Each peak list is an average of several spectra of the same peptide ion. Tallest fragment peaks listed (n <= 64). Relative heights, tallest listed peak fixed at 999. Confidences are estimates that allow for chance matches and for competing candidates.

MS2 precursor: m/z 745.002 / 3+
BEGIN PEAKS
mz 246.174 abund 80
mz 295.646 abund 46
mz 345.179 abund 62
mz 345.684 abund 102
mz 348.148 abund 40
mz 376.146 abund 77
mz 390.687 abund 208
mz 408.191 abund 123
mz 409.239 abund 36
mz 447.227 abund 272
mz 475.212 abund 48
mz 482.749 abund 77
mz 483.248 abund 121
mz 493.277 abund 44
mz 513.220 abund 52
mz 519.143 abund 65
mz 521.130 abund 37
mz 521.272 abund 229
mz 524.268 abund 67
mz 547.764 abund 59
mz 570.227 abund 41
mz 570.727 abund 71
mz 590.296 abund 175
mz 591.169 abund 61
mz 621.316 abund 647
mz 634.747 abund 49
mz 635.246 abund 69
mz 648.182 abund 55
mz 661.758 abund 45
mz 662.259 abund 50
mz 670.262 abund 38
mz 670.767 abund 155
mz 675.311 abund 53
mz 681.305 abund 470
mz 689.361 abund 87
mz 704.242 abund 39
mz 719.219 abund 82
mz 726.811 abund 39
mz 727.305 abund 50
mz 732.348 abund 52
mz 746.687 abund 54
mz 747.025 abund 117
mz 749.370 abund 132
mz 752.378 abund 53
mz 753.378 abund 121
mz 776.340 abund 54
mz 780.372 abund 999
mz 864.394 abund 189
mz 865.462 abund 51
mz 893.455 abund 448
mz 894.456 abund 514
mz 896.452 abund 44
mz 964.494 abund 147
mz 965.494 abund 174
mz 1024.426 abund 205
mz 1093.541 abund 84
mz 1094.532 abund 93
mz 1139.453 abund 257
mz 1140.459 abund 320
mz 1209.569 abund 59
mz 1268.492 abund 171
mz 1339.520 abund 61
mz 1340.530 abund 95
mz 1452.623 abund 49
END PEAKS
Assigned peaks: 246.17 = y(2) +VK; 409.24 = y(3) +Y; 524.27 = y(4) +D; 621.32 = y(5) +P; 513.22 = y(8)^2 +C[Carbamidomethyl]DQ[Deamidated]; 1140.46 = y(9) +D; 570.73 = y(9)^2; 635.25 = y(10)^2 +E; 1340.53 = y(11) +A; 670.77 = y(11)^2; 727.31 = y(12)^2 +L; 408.19 = b(4); 521.27 = b(5) +L; 681.31 = b(6) +C[Carbamidomethyl]; 780.37 = b(7) +V; 390.69 = b(7)^2; 893.46 = b(8) +L; 447.23 = b(8)^2; 964.49 = b(9) +A; 482.75 = b(9)^2; 1093.54 = b(10) +E; 732.35 = y(6)-H2O; 661.76 = y(11)-H2O^2; 662.26 = y(11)-NH3^2; 493.28 = a(5); 752.38 = a(7); 865.46 = a(8); 376.15 = PDY internal; 475.21 = PDYV internal; 965.49 = b(9) 13C; 1094.53 = b(10) 13C
Best hit: HAAQLC[Carbamidomethyl]VLAEDC[Carbamidomethyl]DQ[Deamidated]PDYVK
Assignment confidence: high
Also possible: HAAQ[Deamidated]LC[Carbamidomethyl]VLAEDC[Carbamidomethyl]DQPDYVK, very low
Theoretical neutral mass: 2231.9827 Da
Share of listed intensity explained: 62%
Order not fixed by the main ion series: H1-Q4, C12-Q14, V18-K19

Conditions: The sample was obtained from Zea mays. The fragments were produced by CID.